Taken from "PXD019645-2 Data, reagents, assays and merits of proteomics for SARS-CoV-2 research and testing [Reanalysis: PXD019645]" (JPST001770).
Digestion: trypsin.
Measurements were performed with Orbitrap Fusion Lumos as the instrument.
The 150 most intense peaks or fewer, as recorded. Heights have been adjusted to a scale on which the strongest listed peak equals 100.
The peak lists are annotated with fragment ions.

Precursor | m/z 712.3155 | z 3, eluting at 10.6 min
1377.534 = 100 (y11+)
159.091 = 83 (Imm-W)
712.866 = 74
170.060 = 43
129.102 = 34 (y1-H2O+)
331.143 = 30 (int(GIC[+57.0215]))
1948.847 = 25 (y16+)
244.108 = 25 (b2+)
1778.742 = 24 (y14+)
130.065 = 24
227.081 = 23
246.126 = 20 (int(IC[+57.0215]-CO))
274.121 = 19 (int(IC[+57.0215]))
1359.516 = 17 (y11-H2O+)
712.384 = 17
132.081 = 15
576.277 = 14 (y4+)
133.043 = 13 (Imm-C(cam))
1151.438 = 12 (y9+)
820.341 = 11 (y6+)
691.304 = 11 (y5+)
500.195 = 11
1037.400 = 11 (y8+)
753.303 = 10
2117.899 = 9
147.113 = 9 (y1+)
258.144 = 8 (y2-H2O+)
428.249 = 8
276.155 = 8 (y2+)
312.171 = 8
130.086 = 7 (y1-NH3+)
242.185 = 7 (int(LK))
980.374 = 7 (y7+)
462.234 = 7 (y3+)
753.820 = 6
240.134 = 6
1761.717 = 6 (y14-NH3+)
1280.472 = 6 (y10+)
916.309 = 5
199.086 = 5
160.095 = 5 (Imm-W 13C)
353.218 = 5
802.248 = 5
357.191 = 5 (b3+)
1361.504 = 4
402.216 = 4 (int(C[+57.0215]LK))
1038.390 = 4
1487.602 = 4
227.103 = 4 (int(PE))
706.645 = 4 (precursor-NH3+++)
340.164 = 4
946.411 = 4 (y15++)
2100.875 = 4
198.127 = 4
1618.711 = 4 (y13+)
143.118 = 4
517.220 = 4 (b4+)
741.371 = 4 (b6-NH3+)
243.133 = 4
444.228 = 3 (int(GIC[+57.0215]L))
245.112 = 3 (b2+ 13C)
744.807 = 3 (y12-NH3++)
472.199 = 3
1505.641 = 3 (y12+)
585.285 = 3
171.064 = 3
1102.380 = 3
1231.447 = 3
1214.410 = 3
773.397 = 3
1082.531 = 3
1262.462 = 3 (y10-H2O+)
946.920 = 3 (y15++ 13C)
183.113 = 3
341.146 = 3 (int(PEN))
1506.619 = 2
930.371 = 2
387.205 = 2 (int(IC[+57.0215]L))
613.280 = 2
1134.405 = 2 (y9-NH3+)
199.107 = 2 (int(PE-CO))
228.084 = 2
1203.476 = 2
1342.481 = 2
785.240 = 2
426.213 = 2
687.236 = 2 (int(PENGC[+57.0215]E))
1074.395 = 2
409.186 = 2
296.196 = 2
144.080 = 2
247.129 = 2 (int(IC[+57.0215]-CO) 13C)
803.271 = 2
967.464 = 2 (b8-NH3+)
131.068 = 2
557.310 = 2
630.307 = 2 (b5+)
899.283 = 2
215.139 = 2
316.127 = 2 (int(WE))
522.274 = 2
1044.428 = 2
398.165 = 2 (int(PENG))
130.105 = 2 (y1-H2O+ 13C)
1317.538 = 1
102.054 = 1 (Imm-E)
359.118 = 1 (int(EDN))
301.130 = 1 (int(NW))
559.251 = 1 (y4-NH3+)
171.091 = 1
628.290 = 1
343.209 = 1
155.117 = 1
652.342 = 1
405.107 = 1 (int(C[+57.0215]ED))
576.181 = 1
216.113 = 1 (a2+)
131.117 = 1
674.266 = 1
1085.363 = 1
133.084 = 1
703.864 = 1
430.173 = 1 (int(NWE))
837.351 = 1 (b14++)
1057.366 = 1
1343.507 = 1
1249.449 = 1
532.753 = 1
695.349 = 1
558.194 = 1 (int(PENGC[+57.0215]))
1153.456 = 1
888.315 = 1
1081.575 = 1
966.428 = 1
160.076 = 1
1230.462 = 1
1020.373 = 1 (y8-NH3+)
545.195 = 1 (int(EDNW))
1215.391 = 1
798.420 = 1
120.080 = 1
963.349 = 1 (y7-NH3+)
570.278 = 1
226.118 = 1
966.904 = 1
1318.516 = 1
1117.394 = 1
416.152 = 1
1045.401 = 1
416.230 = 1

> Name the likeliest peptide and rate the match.
WGIC[+57.0215]LKPENGC[+57.0215]EDNWEK (confidence 99%)

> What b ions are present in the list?
b2, b3, b4, b5 and b14.